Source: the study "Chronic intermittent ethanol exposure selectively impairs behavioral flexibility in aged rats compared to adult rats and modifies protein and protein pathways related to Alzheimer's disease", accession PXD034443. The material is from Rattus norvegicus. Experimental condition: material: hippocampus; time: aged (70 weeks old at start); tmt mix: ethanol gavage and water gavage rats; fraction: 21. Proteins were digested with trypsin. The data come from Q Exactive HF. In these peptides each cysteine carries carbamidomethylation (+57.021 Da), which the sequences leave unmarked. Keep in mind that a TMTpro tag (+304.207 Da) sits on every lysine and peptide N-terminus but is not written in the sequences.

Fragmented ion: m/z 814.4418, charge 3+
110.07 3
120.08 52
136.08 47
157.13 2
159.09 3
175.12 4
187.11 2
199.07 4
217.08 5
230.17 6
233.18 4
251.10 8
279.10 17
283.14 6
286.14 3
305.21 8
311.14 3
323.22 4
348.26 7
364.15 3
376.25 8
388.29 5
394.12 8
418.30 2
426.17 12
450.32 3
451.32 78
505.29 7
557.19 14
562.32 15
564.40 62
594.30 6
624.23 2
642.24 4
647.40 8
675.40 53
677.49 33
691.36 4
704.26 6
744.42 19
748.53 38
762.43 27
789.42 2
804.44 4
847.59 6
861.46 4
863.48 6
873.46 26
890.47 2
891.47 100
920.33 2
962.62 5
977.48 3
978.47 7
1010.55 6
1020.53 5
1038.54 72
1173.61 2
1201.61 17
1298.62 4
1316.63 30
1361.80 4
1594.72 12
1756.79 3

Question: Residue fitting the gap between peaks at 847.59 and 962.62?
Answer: A residue mass of 115.03, that of aspartate (D), matches the observed gap of 115.03.

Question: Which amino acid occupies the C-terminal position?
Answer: Lysine (K)

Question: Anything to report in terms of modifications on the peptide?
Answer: None.

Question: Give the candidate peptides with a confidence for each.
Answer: AEGISEFYDYDVALIK
Chance of being right: 0.99

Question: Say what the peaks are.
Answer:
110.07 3 none
120.08 52 imm(F)
136.08 47 imm(Y)
157.13 2 none
159.09 3 none
175.12 4 none
187.11 2 none
199.07 4 internal-SE-18
217.08 5 internal-SE
230.17 6 none
233.18 4 none
251.10 8 internal-YD-28
279.10 17 internal-YD
283.14 6 internal-FY-28
286.14 3 internal-DVA
305.21 8 intact tag
311.14 3 internal-FY
323.22 4 none
348.26 7 a1
364.15 3 internal-SEF
376.25 8 b1
388.29 5 none
394.12 8 internal-DYD
418.30 2 none
426.17 12 internal-FYD
450.32 3 none
451.32 78 y1
505.29 7 b2
557.19 14 internal-YDYD
562.32 15 b3
564.40 62 y2
594.30 6 none
624.23 2 none
642.24 4 none
647.40 8 a4
675.40 53 b4
677.49 33 y3
691.36 4 none
704.26 6 none
744.42 19 b5-18
748.53 38 y4
762.43 27 b5
789.42 2 none
804.44 4 none
847.59 6 y5
861.46 4 none
863.48 6 a6
873.46 26 b6-18
890.47 2 none
891.47 100 b6
920.33 2 none
962.62 5 y6
977.48 3 none
978.47 7 none
1010.55 6 a7
1020.53 5 b7-18
1038.54 72 b7
1173.61 2 a8
1201.61 17 b8
1298.62 4 b9-18
1316.63 30 b9
1361.80 4 none
1594.72 12 b11
1756.79 3 none
Probably mixed in: SSDPLGDTASNLGSAVDELMR/3 at m/z 813.74, with y1 175.12, b3 594.30, b4 691.36, b5 804.44, b6 861.46, y9 977.48